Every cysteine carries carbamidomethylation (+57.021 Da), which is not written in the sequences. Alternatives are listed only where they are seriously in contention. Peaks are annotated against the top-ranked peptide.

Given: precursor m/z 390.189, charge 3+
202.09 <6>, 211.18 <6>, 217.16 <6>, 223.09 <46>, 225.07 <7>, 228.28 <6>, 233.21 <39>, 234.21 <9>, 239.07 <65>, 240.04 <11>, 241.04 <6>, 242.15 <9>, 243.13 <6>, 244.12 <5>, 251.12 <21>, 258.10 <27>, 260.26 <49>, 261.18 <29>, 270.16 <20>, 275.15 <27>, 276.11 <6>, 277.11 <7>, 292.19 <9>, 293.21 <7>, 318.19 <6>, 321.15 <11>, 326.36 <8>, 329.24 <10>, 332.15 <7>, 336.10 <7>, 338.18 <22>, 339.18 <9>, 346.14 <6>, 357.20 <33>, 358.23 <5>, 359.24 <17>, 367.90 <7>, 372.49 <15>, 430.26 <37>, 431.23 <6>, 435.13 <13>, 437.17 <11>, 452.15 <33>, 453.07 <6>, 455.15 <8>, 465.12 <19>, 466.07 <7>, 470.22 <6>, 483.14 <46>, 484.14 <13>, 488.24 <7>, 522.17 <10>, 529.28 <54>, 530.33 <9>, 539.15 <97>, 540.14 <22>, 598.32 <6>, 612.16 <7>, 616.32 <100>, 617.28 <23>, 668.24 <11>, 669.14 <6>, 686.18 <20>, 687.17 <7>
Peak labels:
  338.18 y2
  452.15 y3
  539.15 y4
  270.16 y4^2
  686.18 y5
  239.07 b2
  336.10 b3
  483.14 b4
  242.15 b4^2
  359.24 b6^2
  435.13 y3-NH3
  522.17 y4-NH3
  668.24 y5-H2O
  233.21 b4-H2O^2
  453.07 y3 iso1
  484.14 b4 iso1
  540.14 y4 iso1
  669.14 y5-H2O iso1
  687.17 y5 iso1
Top hit: HTPFFSNYR [99%]
Elemental formula: C55H73N15O14 | Share of listed intensity explained: 39% | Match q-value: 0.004 | From protein: Elongation factor Tu (tuf, P33166) | Location: 322-330 | Organism: Bacillus subtilis | Measured neutral mass: 1167.545 Da | Order not shown by the fragments: H1-T2, Y8-R9

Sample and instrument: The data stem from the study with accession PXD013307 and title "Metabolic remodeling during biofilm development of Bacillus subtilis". The sample comes from Bacillus subtilis subsp. subtilis NCIB 3610 = ATCC 6051 = DSM 10. The sample: strain: NCIB 3610; material: pellicle biofilm cells; time: 32 h. Enzyme used for proteolysis: trypsin. Peptide fragmentation: HCD. Fragment m/z values are accurate only to about 0.5.